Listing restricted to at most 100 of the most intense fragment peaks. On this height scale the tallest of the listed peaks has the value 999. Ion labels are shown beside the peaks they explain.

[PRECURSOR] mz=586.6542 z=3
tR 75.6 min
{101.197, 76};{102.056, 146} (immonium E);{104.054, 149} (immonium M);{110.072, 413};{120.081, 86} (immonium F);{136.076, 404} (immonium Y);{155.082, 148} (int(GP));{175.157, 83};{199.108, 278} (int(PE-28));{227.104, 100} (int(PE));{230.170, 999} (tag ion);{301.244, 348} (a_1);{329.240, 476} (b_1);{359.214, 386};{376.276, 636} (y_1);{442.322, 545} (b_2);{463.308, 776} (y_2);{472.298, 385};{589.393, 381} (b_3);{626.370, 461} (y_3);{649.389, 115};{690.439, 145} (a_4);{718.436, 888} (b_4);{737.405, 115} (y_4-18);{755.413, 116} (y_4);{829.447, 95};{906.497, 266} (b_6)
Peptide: (+229.16)-VLFEMGPEYSK(+229.16) (0.99)
Modifications: a TMT 6/10/11-plex tag on the N-terminus and a TMT 6/10/11-plex tag on K11 | Chemical formula: C76[13C]8H130N14[15N]2O22S | Precursor error: -3.8 ppm | Share of listed intensity explained: 83% | Backbone bonds with an ion: 9 of 10 | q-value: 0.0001 | Observed mass: 1756.941 Da | Order not fixed by the main ion series: M5-G6

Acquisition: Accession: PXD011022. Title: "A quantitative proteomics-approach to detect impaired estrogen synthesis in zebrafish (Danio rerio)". Organism of origin: Danio rerio. Proteolysis was carried out with trypsin. The data come from Q Exactive.